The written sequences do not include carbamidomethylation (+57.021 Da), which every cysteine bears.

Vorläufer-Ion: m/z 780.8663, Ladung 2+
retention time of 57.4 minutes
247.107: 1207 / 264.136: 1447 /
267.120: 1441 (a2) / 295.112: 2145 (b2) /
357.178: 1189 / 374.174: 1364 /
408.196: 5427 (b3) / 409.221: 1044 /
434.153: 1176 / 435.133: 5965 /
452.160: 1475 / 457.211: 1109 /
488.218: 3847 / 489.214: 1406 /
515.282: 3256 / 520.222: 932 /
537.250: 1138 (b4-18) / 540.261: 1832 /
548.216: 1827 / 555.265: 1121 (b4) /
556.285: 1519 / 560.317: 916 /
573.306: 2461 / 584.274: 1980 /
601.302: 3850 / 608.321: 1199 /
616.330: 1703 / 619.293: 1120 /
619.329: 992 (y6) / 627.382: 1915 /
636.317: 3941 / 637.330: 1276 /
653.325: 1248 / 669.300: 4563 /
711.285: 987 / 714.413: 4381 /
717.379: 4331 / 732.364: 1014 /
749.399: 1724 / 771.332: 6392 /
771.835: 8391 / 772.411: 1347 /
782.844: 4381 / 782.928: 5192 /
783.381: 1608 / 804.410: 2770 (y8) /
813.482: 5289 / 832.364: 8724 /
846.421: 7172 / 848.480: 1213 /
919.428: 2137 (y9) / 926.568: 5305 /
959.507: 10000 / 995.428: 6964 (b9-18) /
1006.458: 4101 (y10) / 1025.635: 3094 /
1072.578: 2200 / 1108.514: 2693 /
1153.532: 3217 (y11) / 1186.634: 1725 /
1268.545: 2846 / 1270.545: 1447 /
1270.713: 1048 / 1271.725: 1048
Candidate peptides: {"M(ox)FLFSDGQANVGMK": 0.90}
Modifications: oxidation on M1 | Chemical formula: C68H105N17O21S2 | Share of listed intensity explained: 17% | Cleavages seen: 6 of 13 | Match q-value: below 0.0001
Likely co-fragmented peptide: KYNMVIVSPILER [z=2] - 627.38 -> y5; 636.32 -> b5; 714.41 -> y6; 749.40 -> b6; 813.48 -> y7; 926.57 -> y8; 1025.64 -> y9; 1270.71 -> y11

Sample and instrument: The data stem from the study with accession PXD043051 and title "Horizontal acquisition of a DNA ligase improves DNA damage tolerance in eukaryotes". The sample analysed here came from Adineta vaga. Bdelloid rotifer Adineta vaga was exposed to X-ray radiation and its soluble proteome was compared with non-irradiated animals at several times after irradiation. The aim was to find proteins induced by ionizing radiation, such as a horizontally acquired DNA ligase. Sample conditions: material: whole animal soluble protein extract. The proteins underwent trypsin digestion. Spectrometer: timsTOF Pro.